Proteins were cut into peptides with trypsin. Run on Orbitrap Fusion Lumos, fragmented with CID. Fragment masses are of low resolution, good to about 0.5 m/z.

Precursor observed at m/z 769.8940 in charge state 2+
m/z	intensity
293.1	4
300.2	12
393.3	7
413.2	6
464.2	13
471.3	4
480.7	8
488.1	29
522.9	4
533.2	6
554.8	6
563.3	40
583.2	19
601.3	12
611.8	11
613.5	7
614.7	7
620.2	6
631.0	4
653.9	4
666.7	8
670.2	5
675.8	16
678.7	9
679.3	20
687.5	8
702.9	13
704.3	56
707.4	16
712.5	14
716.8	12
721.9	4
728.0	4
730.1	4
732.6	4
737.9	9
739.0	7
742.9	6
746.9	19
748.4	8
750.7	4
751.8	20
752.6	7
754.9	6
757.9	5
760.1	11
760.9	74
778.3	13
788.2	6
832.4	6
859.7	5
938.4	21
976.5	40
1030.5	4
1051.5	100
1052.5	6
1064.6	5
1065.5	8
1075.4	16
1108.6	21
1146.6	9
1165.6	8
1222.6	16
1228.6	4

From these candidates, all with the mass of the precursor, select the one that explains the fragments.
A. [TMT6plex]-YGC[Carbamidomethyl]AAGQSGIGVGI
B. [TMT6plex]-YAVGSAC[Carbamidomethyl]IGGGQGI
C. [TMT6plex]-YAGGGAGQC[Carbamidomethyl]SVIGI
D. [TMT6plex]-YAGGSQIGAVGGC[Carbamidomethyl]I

Choice B, [TMT6plex]-YAVGSAC[Carbamidomethyl]IGGGQGI. Count of matched b and y ions: 4 for A, 18 for B, 6 for C and 4 for D.

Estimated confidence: 99%
Peak assignments: 1051.5 = b8, 760.9 = precursor-H2O^2, 976.5 = y11, 563.3 = b3, 488.1 = y6, 938.4 = b7, 1108.6 = b9, 679.3 = a5, 583.2 = y7-H2O, 1075.4 = y12, 1222.6 = b11, 707.4 = b5, 778.3 = b6, 464.2 = b2, 601.3 = y7, 300.2 = y3-NH3, 1146.6 = y13, 1165.6 = b10, 393.3 = b1, 413.2 = y5-H2O, 832.4 = y9, 620.2 = b4, 1052.5 = b8 iso1